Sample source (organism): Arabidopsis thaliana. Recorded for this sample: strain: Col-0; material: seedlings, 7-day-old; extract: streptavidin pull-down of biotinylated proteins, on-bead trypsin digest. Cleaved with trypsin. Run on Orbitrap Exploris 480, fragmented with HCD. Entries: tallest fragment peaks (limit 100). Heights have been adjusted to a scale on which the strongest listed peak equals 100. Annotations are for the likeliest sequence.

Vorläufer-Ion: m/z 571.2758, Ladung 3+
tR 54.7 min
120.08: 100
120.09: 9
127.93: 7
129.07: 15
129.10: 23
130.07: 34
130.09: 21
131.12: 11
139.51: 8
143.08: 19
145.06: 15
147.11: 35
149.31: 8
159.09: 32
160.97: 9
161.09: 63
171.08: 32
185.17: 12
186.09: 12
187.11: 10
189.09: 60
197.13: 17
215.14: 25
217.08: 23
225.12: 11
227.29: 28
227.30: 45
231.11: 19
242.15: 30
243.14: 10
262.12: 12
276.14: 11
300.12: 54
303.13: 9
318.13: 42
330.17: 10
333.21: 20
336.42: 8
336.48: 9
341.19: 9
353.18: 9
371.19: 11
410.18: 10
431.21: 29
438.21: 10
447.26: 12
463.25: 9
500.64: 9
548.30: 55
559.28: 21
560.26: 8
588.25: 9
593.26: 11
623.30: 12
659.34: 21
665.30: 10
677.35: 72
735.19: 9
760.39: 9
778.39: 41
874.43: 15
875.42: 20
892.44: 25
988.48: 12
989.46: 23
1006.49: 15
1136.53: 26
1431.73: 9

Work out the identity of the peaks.
120.08: imm(F) | 677.35: y6 | 161.09: a2 | 189.09: b2 | 548.30: y5 | 300.12: b3-H2O | 318.13: b3 | 778.39: y7 | 147.11: y1 | 171.08: b2-H2O | 242.15: int(LQ) | 431.21: b4 | 1136.53: y10-NH3 | 892.44: y8 | 215.14: int(EL-CO) | 989.46: y9-NH3 | 217.08: int(SE) | 129.10: y1-H2O | 559.28: b5 | 659.34: y6-H2O | 130.09: y1-NH3 | 875.42: y8-NH3 | 333.21: y3 | 1006.49: y9 | 874.43: y8-H2O | 262.12: int(FN) | 447.26: y4 | 988.48: y9-H2O | 225.12: int(EL-H2O) | 371.19: int(ELQ) | 276.14: int(QF) | 330.17: y6-H2O++ | 187.11: int(SV) | 243.14: int(EL) | 438.21: y8-NH3++ | 303.13: int(TNS) | 760.39: y7-H2O | 353.18: int(ELQ-H2O)

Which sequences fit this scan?
TSELQFNNTETNSVK (prob. 0.99)